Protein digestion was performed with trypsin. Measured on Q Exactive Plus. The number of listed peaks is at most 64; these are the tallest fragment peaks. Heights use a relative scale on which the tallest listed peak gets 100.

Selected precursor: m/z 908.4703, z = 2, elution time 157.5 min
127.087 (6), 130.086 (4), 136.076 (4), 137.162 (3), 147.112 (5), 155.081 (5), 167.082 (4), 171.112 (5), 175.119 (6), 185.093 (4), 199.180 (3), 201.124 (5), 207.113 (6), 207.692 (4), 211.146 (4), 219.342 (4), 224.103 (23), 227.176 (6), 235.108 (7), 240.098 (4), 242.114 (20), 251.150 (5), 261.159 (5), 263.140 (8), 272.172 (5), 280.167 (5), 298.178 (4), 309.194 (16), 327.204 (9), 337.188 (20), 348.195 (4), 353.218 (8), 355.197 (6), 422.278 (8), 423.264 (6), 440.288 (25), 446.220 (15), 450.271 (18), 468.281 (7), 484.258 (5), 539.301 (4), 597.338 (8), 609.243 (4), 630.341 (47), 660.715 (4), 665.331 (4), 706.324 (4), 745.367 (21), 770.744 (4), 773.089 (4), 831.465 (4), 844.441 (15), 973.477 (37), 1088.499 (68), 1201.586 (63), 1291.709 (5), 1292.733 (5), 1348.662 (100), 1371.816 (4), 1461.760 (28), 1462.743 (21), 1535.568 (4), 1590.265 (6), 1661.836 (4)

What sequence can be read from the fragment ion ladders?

Since the precursor at m/z 908.4703 has charge 2+, its neutral mass is 1814.926 Da.

Starting from water plus a proton (19.018), the y series reads from the C-terminus:
y1 175.119: +156.101 = R
y2 272.172: +97.053 = P
y(n) 446.220: +174.048 = a gap consistent with S + S
y(n) 630.341: +184.121 = possibly A + L/I
y(n) 745.367: +115.026 = D
y(n) 844.441: +99.074 = V
y(n) 973.477: +129.036 = E
y(n) 1088.499: +115.022 = D
y(n) 1201.586: +113.087 = L/I
y(n) 1348.662: +147.076 = F
y(n) 1461.760: +113.098 = L/I
Final y -> MH+: 354.17 = an open gap

Starting from a proton (1.007), the b series reads from the N-terminus:
b2 155.081: +154.074 = possibly G + P
b3 242.114: +87.033 = S
b4 355.197: +113.083 = L/I
b5 468.281: +113.084 = L/I

Partial sequence: [154.074]SLLFLDEVD[184.121][174.048]PR. L is written for L/I.

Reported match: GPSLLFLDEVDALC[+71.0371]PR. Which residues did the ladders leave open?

The gap of 154.074 is GP, calculated 154.074.
The gap of 184.121 is AL, calculated 184.121.
The gap of 174.048 is C[+71.0371], calculated 174.046.
The whole peptide comes to 1814.924 Da, against 1814.926 measured.

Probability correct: 90%
Peak identities:
175.119  y(1)
272.172  y(2)
446.220  y(3)
630.341  y(5)
745.367  y(6)
844.441  y(7)
973.477  y(8)
1088.499  y(9)
1201.586  y(10)
1348.662  y(11)
1461.760  y(12)
1661.836  y(14)
155.081  b(2)
242.114  b(3)
355.197  b(4)
468.281  b(5)
224.103  b(3)-H2O
337.188  b(4)-H2O
450.271  b(5)-H2O
597.338  b(6)-H2O
127.087  a(2)
327.204  a(4)
440.288  a(5)
167.082  internal PS-H2O
185.093  internal PS
199.180  internal LL-CO
201.124  internal SL
227.176  internal LL
261.159  internal LF
280.167  internal PSL-H2O
298.178  internal PSL